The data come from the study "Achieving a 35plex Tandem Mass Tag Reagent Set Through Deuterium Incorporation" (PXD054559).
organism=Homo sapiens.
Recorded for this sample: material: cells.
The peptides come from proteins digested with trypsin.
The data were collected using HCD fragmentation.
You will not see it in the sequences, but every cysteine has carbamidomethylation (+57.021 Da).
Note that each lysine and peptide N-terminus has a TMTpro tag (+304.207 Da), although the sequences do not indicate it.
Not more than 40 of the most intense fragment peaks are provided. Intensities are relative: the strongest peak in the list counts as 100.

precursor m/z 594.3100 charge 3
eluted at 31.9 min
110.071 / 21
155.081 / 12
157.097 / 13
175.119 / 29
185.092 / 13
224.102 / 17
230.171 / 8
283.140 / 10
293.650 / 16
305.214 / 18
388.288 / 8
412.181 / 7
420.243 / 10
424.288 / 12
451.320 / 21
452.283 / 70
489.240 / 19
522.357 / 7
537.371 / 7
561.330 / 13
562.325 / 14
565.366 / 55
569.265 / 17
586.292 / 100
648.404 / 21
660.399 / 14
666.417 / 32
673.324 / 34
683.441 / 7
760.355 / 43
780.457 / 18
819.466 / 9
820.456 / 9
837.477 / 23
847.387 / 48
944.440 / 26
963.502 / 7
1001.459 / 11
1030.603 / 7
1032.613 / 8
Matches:
1. FLTNGPSSSPGQER (confidence 99%)
Mods: only the fixed ones; Elemental formula: C70[13C]7H122N20[15N]2O26; Mass error: +0.3 ppm; Cleavages seen: 11 of 13; Source protein: Myosin-14 (MYH14, Q7Z406); Taxon: Homo sapiens; Measured neutral mass: 1779.908 Da
Fragment ions:
| m/z | ion |
|---|---|
| 155.08 | internal GP |
| 157.10 | internal PS-CO |
| 175.12 | y1 |
| 185.09 | internal PS |
| 283.14 | internal PGQ |
| 293.65 | y5^2+ |
| 305.21 | tag ion |
| 412.18 | internal PGQE |
| 424.29 | a1 |
| 452.28 | b1 |
| 489.24 | y4 |
| 537.37 | a2 |
| 565.37 | b2 |
| 569.27 | y5-NH3 |
| 586.29 | y5 |
| 648.40 | b3-H2O |
| 666.42 | b3 |
| 673.32 | y6 |
| 760.36 | y7 |
| 780.46 | b4 |
| 819.47 | b5-H2O |
| 820.46 | b5-NH3 |
| 837.48 | b5 |
| 847.39 | y8 |
| 944.44 | y9 |
| 1001.46 | y10 |